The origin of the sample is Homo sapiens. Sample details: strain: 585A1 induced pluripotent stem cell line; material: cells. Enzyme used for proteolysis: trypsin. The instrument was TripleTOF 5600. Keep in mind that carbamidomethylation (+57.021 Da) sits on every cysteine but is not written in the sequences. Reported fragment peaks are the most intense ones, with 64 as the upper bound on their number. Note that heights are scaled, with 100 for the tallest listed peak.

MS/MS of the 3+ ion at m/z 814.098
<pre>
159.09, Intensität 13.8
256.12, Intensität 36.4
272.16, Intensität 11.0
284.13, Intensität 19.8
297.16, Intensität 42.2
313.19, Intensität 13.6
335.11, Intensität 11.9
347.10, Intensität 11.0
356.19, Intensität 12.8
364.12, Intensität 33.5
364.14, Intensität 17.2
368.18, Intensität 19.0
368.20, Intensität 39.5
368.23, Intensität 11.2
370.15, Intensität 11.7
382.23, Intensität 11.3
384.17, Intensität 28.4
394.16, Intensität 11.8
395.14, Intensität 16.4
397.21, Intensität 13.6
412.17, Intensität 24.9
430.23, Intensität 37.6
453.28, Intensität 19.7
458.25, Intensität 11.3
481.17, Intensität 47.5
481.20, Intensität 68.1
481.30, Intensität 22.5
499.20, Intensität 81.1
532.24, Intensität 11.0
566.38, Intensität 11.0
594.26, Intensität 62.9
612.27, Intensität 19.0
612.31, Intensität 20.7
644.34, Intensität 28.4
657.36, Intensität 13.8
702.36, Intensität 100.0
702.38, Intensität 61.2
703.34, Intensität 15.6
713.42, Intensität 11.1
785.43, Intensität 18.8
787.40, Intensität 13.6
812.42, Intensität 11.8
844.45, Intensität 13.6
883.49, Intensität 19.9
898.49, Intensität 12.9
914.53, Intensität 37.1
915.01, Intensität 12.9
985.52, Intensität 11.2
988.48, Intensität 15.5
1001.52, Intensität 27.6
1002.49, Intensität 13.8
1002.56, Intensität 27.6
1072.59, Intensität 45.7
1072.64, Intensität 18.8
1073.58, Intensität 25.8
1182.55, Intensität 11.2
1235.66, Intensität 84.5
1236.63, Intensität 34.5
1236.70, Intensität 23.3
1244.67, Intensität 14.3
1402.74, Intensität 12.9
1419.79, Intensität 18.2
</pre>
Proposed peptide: (-17.03)-QNWSLLPAQAIYASVLPGELMR
Probability: 90%
Mods: cyclisation to pyroglutamate on the N-terminus; Formula: C112H174N28O31S; Monoisotopic mass: 2439.2621 Da; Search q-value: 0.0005; Neutral mass: 2439.272 Da; Stretches of unproven order: Q1-W3, L6-Q9, A10-I11, A13-S14, V15-L16, P17-R22
Peak identities:
ion	m/z
y6	702.36
y8	914.53
y10	1072.59
y11	1235.66
y13	1419.79
y17 2+	915.01
b3	412.17
b4	499.20
b5	612.27
y13-NH3	1402.74
b3-NH3	395.14
b4-H2O	481.20
b5-H2O	594.26
a3	384.17
internal PGE	284.13
internal QAI	313.19
internal LPGE	397.21